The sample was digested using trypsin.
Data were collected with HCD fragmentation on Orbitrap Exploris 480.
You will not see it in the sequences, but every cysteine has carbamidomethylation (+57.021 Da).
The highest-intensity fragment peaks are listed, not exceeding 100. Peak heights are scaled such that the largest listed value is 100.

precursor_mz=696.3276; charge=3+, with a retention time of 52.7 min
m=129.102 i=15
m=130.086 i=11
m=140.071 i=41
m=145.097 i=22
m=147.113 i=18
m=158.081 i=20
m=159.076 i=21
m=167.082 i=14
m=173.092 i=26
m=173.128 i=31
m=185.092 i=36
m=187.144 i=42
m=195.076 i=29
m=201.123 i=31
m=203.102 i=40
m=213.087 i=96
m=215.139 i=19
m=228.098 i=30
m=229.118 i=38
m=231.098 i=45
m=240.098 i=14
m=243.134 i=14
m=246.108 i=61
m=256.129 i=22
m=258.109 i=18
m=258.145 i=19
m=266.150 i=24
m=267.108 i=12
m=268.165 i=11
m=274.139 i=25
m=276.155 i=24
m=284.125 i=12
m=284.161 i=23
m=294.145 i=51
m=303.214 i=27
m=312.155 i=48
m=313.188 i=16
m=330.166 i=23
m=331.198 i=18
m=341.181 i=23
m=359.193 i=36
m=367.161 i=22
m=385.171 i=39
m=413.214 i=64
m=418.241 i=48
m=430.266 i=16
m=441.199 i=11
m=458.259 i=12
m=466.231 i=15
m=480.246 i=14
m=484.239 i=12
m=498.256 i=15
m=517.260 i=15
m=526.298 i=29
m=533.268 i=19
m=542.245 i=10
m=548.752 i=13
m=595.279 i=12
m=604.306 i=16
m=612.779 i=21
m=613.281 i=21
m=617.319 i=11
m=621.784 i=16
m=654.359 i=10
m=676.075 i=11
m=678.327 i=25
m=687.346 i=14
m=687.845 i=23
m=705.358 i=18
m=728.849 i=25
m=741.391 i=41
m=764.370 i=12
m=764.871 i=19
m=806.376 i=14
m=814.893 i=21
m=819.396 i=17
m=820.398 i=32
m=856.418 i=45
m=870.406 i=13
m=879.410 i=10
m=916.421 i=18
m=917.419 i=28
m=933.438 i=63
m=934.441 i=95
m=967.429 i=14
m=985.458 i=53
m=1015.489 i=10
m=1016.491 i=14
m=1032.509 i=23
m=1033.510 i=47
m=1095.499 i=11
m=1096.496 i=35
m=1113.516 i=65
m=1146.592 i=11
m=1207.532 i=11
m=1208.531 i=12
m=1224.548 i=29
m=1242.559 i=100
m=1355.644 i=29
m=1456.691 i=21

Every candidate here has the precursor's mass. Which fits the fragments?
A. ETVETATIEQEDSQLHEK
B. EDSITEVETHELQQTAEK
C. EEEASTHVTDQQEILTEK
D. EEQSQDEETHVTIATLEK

Answer A: ETVETATIEQEDSQLHEK. Matching b and y ions: 20 for A, 2 for B, 2 for C and 2 for D.

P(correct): 99%
Assigned peaks:
- y1-18, 129.10
- y1-17, 130.09
- internal TA-28, 145.10
- y1, 147.11
- internal TA, 173.09
- internal TV-28, 173.13
- internal TI-28, 187.14
- internal TV, 201.12
- a2, 203.10
- b2-18, 213.09
- internal TI, 215.14
- internal VE, 229.12
- b2, 231.10
- internal EQ-18, 240.10
- internal IE, 243.13
- internal TAT-18, 256.13
- internal EQ, 258.11
- y2-18, 258.15
- internal HE, 267.11
- internal TAT, 274.14
- y2, 276.16
- b3-18, 312.16
- b3, 330.17
- y3, 413.21
- b4-18, 441.20
- y4, 526.30
- b5-18, 542.25
- y9-17^2+, 548.75
- y10-18^2+, 612.78
- b6-18, 613.28
- y10^2+, 621.78
- y5, 654.36
- y11^2+, 678.33
- y12^2+, 728.85
- y6, 741.39
- y13^2+, 764.37
- y13^2+ isotope, 764.87
- y14-17^2+, 806.38
- y14^2+, 814.89
- y7, 856.42
- y15-18^2+, 870.41
- y15^2+, 879.41
- y8, 985.46
- y9-18, 1095.50
- y9-17, 1096.50
- y9, 1113.52
- y10-18, 1224.55
- y10, 1242.56
- y11, 1355.64
- y12, 1456.69